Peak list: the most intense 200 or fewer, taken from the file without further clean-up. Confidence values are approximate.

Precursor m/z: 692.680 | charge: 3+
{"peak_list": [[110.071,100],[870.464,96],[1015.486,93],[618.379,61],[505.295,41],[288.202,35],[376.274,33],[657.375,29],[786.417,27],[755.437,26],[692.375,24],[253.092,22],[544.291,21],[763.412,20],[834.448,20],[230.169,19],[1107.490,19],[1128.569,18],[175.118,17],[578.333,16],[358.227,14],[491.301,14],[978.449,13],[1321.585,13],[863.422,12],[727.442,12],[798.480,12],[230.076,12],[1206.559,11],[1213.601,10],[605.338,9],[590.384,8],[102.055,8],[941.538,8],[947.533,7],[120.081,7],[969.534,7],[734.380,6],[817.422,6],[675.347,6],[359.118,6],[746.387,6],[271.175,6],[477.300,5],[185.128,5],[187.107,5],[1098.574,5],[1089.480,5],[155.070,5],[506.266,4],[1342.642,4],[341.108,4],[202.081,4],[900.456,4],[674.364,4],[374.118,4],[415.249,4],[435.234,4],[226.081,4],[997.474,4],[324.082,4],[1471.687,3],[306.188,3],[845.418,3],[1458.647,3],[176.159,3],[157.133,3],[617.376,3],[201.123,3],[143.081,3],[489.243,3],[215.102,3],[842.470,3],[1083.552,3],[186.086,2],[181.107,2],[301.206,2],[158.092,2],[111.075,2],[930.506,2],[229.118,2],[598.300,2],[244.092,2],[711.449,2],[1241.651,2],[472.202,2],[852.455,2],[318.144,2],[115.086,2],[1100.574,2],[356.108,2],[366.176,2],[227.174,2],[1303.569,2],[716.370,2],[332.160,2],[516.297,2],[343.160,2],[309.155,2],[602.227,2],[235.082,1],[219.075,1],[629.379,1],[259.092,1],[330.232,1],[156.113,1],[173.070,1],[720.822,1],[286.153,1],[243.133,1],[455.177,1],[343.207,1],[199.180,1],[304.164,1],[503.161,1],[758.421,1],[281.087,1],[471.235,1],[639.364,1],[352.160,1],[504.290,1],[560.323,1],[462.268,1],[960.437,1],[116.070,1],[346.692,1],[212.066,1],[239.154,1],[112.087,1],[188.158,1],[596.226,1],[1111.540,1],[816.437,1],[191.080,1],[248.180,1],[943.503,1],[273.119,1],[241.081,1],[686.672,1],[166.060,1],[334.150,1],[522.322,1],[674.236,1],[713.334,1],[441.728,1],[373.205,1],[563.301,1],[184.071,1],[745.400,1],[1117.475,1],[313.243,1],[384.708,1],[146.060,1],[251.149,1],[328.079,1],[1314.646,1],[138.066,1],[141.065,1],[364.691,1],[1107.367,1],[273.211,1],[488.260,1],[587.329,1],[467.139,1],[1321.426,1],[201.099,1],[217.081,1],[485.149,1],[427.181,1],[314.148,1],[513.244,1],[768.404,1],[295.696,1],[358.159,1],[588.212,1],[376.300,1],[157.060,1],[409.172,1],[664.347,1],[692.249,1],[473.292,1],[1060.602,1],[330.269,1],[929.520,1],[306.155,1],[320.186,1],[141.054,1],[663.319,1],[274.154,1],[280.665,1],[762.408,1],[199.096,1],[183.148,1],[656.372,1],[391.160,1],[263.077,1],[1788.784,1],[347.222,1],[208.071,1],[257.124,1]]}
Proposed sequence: unidentified
Neutral mass: 2075.018 Da

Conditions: The sample analysed here came from Nematostella vectensis. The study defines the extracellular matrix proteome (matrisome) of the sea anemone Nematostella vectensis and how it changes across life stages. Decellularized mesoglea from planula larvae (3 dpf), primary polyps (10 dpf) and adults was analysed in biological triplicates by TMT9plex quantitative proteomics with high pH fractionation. Sample details: material: decellularized mesoglea (extracellular matrix). The digestion used trypsin. MS/MS acquired on Q Exactive.